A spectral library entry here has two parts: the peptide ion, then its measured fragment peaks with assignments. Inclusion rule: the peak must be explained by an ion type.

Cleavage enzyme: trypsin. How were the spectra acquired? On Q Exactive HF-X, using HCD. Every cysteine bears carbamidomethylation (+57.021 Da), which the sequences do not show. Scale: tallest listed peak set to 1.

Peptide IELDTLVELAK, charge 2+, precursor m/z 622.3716
102.057;0.053 imm E
129.104;0.056 y1-H2O
130.088;0.040 y1-NH3
147.115;0.083 y1
185.167;0.013 internal LV-CO
200.142;0.017 y2-H2O
201.126;0.039 y2-NH3
213.163;0.011 internal LV
215.142;0.959 a2
217.085;0.019 internal DT
218.153;0.084 y2
225.127;0.021 b2-H2O
229.121;0.063 internal LD
243.137;1.000 b2
312.159;0.050 internal LDT-H2O
314.213;0.012 y3-NH3
330.170;0.070 internal LDT
331.239;0.129 y3
340.153;0.022 internal ELD-H2O
342.208;0.044 internal LVE
356.224;0.040 b3
358.166;0.023 internal ELD
429.241;0.038 internal DTLV
442.273;0.028 y4-H2O
443.260;0.054 y4-NH3
459.215;0.016 internal ELDT
460.283;0.166 y4
471.252;0.027 b4
492.300;0.028 y9-H2O^2
542.329;0.023 y5-NH3
554.290;0.038 b5-H2O
559.354;0.176 y5
572.304;0.031 b5
672.445;0.098 y6
685.390;0.018 b6
773.488;0.208 y7
784.456;0.028 b7
870.506;0.033 y8-H2O
871.497;0.012 y8-NH3
888.516;0.344 y8
983.587;0.032 y9-H2O
984.575;0.016 y9-NH3
1001.602;0.709 y9
1112.645;0.043 y10-H2O
1130.647;0.211 y10
Confidence: 99%